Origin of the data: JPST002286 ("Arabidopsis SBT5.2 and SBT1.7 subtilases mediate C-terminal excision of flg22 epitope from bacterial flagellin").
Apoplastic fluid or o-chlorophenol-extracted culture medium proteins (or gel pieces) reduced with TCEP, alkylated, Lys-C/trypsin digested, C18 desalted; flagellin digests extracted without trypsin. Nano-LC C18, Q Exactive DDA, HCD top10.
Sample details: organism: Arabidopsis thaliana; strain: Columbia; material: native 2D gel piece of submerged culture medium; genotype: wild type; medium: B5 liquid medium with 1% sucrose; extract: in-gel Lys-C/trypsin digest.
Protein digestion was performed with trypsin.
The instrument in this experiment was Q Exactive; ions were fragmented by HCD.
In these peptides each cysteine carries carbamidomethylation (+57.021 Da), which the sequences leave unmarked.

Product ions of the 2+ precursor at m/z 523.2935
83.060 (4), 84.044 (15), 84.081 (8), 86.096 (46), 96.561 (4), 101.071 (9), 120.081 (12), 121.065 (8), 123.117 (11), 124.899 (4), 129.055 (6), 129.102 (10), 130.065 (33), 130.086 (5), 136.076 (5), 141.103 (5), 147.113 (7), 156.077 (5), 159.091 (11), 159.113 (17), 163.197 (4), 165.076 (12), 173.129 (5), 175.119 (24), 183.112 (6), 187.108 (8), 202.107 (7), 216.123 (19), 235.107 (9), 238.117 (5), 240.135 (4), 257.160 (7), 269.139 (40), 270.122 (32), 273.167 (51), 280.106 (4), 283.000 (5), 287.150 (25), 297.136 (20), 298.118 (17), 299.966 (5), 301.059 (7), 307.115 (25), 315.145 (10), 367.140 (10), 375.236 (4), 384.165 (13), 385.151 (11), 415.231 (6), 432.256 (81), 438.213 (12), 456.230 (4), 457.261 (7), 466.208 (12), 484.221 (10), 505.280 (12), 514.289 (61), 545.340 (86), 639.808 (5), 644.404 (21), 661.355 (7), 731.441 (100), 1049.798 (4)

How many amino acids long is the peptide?
9 amino acid residues.

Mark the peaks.
y1 175.119
y3 375.236
y4 432.256
y5 545.340
y6 644.404
y7 731.441
b2 315.145
y2-NH3 257.160
y4-NH3 415.231
b2-H2O 297.136
b2-NH3 298.118
b3-H2O 384.165
b3-NH3 385.151
b4-NH3 484.221
a1 101.071
a2 287.150
parent-H2O 2+ 514.289
int(SV-CO) 159.113
int(SV) 187.108
imm Q-NH3 84.044
imm L/I 86.096
imm W 159.091

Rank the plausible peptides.
QWSVIGTVR, 99%

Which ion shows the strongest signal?
Ion y7 is the peak at m/z 731.441: the last 7 residues (SVIGTVR), charge 1+.

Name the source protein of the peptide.
(thale cress) hypothetical protein (AT9943_LOCUS19102, A0A7G2FEH7, Arabidopsis thaliana), residues 228 to 236 (shared; other genes: 3).

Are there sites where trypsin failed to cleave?
Zero.

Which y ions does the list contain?
y1, y3, y4, y5, y6 and y7.